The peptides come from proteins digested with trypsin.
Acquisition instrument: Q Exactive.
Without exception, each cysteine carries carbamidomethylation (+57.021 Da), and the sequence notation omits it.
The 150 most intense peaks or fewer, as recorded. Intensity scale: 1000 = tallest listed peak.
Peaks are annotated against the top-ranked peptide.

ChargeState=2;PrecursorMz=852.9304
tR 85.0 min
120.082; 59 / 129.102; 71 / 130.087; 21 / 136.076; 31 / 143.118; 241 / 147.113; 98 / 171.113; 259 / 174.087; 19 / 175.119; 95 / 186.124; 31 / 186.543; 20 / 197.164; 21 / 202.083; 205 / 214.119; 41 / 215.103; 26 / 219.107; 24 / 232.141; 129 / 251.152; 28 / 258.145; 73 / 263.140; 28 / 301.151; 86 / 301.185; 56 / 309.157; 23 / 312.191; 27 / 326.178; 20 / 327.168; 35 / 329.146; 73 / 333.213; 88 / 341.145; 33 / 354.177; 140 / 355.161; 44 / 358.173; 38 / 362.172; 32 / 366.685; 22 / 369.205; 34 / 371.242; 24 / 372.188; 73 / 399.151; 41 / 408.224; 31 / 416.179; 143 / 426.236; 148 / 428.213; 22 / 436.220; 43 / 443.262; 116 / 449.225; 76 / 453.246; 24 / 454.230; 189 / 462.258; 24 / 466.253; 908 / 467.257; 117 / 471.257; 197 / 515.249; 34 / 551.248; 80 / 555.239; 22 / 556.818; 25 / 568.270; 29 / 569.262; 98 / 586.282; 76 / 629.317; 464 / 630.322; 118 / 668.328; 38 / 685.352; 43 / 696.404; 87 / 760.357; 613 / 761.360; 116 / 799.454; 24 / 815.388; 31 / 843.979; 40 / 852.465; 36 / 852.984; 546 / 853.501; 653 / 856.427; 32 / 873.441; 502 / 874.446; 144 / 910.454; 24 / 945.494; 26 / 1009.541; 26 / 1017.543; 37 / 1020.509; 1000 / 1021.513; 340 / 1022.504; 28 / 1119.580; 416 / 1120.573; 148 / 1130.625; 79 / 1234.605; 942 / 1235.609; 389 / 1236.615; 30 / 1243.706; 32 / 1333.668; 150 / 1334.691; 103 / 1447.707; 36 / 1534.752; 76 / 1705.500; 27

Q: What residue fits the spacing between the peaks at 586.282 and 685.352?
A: Here the gap is 99.070, a match for valine (V) with its residue mass of 99.068.

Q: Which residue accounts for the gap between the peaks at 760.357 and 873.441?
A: The residue matching the gap of 113.084 is leucine or isoleucine (L/I), residue mass 113.084.

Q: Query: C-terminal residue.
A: That is arginine (R).

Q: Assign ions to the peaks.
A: 175.12 y1; 232.14 y2; 466.25 y4; 629.32 y5; 760.36 y6; 873.44 y7; 1020.51 y8; 1119.58 y9; 1234.61 y10; 1333.67 y11; 1447.71 y12; 1534.75 y13; 171.11 b2; 258.15 b3; 372.19 b4; 471.26 b5; 586.28 b6; 685.35 b7; 449.23 y4-NH3; 354.18 b4-H2O; 355.16 b4-NH3; 453.25 b5-H2O; 454.23 b5-NH3; 568.27 b6-H2O; 569.26 b6-NH3; 668.33 b7-NH3; 815.39 b8-NH3; 143.12 a2; 443.26 a5; 174.09 internal SN-CO; 186.12 internal NV-CO; 202.08 internal SN; 214.12 internal NV; 215.10 internal VD; 301.15 internal SNV; 329.15 internal NVD; 362.17 internal DVF; 416.18 internal SNVD; 428.21 internal NVDV; 120.08 imm(F); 136.08 imm(Y); 467.26 y4 isotope; 630.32 y5 isotope; 761.36 y6 isotope; 874.45 y7 isotope; 1021.51 y8 isotope; 1235.61 y10 isotope; 1236.62 y10 2nd isotope

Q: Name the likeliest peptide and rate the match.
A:
- GLSNVDVFIMYPHGR (prob. 99%)
Likely also present: TLRPIDYGTLIESVK (2+), giving 147.11 y1; 333.21 y3; 371.24 b3; 462.26 y4; 696.40 b6; 1017.54 b9; 1130.63 b10; 1243.71 b11